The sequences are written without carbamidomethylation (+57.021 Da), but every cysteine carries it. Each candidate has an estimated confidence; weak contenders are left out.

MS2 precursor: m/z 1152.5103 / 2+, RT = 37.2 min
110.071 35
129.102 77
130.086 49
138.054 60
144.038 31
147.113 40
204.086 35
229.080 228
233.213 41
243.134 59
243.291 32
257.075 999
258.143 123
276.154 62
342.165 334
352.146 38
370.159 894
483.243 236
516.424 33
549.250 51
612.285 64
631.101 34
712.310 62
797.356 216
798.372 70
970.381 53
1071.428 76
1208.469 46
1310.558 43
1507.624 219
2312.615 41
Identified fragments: y1 +K = 147.11, y2 +E = 276.15, y5 +SGE = 549.25, y6 +Y = 712.31, b2 +[Delta:H(2)C(2)]-DD = 257.08, b3 +I = 370.16, b4 +I = 483.24, b5 +E = 612.29, b7 +NA = 797.36, y1-H2O = 129.10, y1-NH3 = 130.09, y2-H2O = 258.14, b3-H2O = 352.15, a2 = 229.08, a3 = 342.17, internal IE = 243.13, immonium H = 110.07
Leading candidate: [Delta:H(2)C(2)]-DDIIENAPTTHTEEYSGEEK
Confidence: 90%
Could also be: none
Calculated monoisotopic mass: 2303.0077 Da
Error: -0.7 ppm
Intensity explained: 81%
Cleavages seen: 9 of 19
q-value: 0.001
Source protein: Protein arginine N-methyltransferase 5 (PRMT5, O14744)
Location: 165-184
Order taken from the database: D1-D2, N6-A7, P8-E14, S16-E18

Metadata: organism=Homo sapiens. The protease used was trypsin. Setup: Q Exactive, HCD.